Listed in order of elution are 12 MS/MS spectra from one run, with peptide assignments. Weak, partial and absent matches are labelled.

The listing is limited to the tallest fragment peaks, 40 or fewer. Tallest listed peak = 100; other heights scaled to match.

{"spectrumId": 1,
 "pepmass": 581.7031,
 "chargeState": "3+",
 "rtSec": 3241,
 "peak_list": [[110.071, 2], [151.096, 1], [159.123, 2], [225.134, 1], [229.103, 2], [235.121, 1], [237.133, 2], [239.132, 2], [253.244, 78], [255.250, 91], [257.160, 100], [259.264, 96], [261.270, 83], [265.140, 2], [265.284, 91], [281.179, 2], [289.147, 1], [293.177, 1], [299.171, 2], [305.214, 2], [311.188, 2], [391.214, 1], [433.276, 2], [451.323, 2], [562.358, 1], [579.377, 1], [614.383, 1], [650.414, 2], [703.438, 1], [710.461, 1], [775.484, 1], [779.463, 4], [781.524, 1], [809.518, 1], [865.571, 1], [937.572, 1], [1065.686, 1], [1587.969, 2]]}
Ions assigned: y1 451.323; y2 579.377; y3 650.414; y4 779.463; b1 433.276; b2 865.571; y2-NH3 562.358; intact tag 305.214
Call: (+304.21)-QK(+304.21)VEAQK(+304.21)
Probability: 90%
Elemental formula: C59[13C]21H138N14[15N]6O21 | Calculated monoisotopic mass: 1742.0872 Da

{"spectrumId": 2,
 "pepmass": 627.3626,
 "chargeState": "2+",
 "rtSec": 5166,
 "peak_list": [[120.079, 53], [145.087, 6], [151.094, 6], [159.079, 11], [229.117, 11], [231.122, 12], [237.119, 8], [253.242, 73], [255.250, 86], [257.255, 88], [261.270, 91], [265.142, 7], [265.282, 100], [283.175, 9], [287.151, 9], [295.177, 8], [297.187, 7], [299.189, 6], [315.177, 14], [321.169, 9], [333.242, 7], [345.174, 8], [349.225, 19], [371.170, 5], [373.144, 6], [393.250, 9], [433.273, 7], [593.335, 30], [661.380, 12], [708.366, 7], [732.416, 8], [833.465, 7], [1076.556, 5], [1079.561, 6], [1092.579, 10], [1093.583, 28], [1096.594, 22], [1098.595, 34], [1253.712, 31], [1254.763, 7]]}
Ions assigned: y5 593.335; y6 708.366; b1 433.273; b3 661.380; b4 732.416; b5 833.465; p 1253.712; F immonium 120.079
Call: (+304.21)-QIDATFVR
Probability: 90%
Elemental formula: C50[13C]7H93N13[15N]2O16 | Calculated monoisotopic mass: 1252.7100 Da

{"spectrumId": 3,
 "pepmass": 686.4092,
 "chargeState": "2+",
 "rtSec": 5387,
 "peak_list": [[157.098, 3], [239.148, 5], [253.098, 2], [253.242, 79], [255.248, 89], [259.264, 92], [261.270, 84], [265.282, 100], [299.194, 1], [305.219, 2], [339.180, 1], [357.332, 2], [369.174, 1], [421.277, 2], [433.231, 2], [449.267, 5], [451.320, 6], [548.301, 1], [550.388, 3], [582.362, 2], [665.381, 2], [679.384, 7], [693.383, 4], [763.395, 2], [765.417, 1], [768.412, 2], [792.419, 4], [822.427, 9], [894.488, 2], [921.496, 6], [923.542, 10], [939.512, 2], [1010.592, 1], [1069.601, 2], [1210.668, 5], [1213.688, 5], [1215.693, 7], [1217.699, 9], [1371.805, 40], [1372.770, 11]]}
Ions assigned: y1 451.320; y2 550.388; y5 923.542; y6 1010.592; b2 449.267; b4 693.383; b5 822.427; b6 921.496; a2 421.277; p 1371.805
Call: (+304.21)-GSPFEVK(+304.21)
Probability: 90%
Elemental formula: C51[13C]14H104N10[15N]4O17 | Calculated monoisotopic mass: 1370.8055 Da

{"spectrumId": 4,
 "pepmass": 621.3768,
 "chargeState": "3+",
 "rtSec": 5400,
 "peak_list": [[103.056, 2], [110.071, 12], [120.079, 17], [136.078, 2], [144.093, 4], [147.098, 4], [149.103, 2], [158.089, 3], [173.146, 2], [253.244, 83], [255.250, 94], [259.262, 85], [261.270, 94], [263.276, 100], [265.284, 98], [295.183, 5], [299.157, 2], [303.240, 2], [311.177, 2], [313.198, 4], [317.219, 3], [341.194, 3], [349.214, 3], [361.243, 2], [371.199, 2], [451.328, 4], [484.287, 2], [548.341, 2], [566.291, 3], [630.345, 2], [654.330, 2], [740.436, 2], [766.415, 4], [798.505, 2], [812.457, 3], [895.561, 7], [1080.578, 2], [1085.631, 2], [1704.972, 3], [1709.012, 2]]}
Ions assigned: y1 451.328; y4 798.505; y5 895.561; b3++ 484.287; F immonium 120.079
Call: (+304.21)-DK(+304.21)DPSLFK(+304.21)
Probability: 90%
Elemental formula: C67[13C]21H143N13[15N]6O23 | Calculated monoisotopic mass: 1861.1131 Da

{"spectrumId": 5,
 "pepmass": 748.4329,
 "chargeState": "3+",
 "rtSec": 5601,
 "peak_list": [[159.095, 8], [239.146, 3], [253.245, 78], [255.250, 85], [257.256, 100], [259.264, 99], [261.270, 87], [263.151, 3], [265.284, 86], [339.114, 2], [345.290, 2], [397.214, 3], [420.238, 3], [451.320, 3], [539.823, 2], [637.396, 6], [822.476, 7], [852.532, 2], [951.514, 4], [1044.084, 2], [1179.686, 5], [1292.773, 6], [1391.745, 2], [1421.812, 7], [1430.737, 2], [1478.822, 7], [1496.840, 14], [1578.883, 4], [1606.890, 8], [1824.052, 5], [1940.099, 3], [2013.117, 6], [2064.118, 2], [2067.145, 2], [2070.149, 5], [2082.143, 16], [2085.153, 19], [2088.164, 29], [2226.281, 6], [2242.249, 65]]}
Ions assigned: y1 451.320; y2 637.396; y4 822.476; y5 951.514; y9 1391.745; y10 1824.052; b1 420.238; b2 852.532; b4++ 539.823; b5 1179.686; b6 1292.773; b7 1421.812; b8 1478.822; b9 1606.890
Call: (+304.21)-DK(+304.21)PETLEGQWK(+304.21)
Probability: 90%
Elemental formula: C83[13C]21H166N18[15N]6O29 | Calculated monoisotopic mass: 2242.2779 Da

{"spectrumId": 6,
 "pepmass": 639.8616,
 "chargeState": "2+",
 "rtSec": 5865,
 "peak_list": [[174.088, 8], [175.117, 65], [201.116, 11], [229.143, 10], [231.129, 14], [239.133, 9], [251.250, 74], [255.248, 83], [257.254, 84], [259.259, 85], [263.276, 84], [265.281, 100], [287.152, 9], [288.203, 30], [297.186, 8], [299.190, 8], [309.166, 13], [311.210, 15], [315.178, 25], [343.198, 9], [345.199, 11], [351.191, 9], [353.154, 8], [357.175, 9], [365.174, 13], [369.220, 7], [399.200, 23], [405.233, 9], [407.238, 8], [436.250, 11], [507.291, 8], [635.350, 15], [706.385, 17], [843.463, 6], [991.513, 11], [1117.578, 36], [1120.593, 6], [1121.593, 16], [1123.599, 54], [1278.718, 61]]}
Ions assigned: y1 175.117; y2 288.203; y8 843.463; b1 436.250; b2 507.291; b3 635.350; b4 706.385; b7 991.513; p 1278.718
Call: (+304.21)-MAQALGDLR
Probability: 99%
Elemental formula: C48[13C]7H96N14[15N]2O16S | Calculated monoisotopic mass: 1277.7086 Da

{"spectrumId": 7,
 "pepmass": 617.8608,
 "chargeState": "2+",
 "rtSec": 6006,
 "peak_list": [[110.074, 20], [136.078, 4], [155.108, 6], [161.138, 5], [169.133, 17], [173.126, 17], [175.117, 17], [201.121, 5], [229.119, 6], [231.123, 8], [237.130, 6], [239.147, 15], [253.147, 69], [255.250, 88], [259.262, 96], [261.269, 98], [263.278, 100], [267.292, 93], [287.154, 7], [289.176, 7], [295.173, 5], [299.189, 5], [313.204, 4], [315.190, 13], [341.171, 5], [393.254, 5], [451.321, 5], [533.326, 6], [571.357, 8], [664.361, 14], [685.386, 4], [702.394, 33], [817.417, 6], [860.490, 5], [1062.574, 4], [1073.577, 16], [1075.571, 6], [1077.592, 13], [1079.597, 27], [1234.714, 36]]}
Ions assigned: y1 175.117; y5 571.357; y6 702.394; y7 817.417; b2 533.326; b3 664.361; b5 860.490; p 1234.714
Call: (+304.21)-LDMPVTVR
Probability: 90%
Elemental formula: C48[13C]7H96N12[15N]2O15S | Calculated monoisotopic mass: 1233.7076 Da

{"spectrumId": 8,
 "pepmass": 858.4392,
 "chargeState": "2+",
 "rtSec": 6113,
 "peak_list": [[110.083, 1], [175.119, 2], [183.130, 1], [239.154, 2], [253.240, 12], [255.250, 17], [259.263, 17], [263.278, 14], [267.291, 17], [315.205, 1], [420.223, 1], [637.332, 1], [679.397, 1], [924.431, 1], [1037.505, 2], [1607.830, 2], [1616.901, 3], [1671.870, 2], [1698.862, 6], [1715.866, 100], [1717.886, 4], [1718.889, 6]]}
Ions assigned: y1 175.119; y4 420.223; y8 924.431; y9 1037.505; p 1715.866
Call: (+304.21)-C(+57.02)ITLFQNDTGSR
Probability: 90%
Elemental formula: C66[13C]7H119N19[15N]2O24S | Calculated monoisotopic mass: 1714.8633 Da

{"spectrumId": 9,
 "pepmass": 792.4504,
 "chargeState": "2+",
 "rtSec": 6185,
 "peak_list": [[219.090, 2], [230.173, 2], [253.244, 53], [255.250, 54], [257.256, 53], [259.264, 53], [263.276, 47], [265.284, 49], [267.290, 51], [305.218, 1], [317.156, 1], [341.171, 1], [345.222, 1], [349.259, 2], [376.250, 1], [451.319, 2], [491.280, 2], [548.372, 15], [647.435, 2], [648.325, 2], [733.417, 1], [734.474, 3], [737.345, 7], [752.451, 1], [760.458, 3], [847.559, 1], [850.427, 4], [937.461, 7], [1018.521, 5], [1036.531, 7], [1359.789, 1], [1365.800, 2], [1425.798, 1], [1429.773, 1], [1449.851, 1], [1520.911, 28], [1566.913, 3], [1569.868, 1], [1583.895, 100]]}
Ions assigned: y1 451.319; y2 548.372; y3 647.435; y4 734.474; y5 847.559; b1 376.250; b2 491.280; b4 737.345; b5 850.427; b6 937.461; b7 1036.531; b7-H2O 1018.521; p 1583.895
Call: (+304.21)-ADMDISVPK(+304.21)
Probability: 90%
Elemental formula: C57[13C]14H120N12[15N]4O21S | Calculated monoisotopic mass: 1582.8886 Da

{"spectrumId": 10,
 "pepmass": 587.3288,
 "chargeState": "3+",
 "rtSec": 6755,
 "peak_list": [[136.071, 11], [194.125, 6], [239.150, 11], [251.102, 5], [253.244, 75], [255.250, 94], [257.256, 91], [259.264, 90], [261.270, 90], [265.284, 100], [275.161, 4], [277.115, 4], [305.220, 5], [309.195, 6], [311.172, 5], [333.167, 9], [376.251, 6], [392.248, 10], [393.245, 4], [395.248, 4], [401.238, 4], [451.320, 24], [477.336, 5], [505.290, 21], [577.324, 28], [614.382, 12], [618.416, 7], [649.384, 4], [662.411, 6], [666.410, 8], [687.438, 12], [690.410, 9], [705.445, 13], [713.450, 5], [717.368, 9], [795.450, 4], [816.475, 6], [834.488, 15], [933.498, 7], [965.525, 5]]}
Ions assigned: y1 451.320; y3 666.410; y4 795.450; b1 392.248; b3 618.416; b4 705.445; b5 834.488; b6 965.525; y3-NH3 649.384; b4-H2O 687.438; b5-H2O 816.475; a2 477.336
Call: (+304.21)-SILSEMESQK(+304.21)
Probability: 90%
Elemental formula: C63[13C]14H132N14[15N]4O25S | Calculated monoisotopic mass: 1758.9683 Da

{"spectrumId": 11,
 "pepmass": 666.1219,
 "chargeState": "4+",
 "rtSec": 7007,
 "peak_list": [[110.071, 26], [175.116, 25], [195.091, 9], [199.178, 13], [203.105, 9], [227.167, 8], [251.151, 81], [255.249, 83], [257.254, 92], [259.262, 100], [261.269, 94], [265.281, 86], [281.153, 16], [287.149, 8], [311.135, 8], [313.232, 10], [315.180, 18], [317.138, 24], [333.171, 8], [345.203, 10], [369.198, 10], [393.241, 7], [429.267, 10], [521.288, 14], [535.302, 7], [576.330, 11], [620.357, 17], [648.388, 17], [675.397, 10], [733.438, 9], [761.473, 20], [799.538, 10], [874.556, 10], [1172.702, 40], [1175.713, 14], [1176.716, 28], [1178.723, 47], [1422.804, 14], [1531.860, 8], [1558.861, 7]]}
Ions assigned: y1 175.116; b2 521.288; b3 620.357; b4 733.438; H immonium 110.071
Call: (+304.21)-TDVLTPAGTTIHGLHALEQGGLR
Probability: 60%

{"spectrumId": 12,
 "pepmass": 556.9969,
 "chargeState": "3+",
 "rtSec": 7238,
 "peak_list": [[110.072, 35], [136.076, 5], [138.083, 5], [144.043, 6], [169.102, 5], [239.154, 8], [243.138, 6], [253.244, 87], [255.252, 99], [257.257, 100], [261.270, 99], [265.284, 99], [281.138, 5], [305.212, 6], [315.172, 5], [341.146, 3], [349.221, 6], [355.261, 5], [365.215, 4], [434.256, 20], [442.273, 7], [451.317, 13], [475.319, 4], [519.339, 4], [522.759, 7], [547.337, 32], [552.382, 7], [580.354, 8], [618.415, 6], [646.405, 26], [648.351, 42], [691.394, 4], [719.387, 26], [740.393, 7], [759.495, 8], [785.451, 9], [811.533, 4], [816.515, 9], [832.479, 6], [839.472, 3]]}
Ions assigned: y1 451.317; y2 580.354; y3 740.393; b1 434.256; b2 547.337; b3 646.405; b4 759.495; b5 816.515; a2 519.339; a3 618.415; intact tag 305.212
Call: (+304.21)-ELVLGLC(+57.02)EK(+304.21)
Probability: 99%
Elemental formula: C62[13C]14H131N13[15N]4O21S | Calculated monoisotopic mass: 1667.9777 Da

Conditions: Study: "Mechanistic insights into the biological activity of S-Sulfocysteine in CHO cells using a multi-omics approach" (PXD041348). Source organism: Cricetulus griseus. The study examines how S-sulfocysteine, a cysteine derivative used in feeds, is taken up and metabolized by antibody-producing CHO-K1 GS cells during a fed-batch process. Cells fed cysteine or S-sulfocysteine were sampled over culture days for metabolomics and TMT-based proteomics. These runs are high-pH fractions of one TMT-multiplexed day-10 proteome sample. The sample: run type: fraction series; strain: CHO-K1 GS; material: cells; extract: tryptic peptides, high pH reversed-phase fraction; fraction: fraction 3. Cleavage enzyme: trypsin. Acquisition instrument: timsTOF Pro.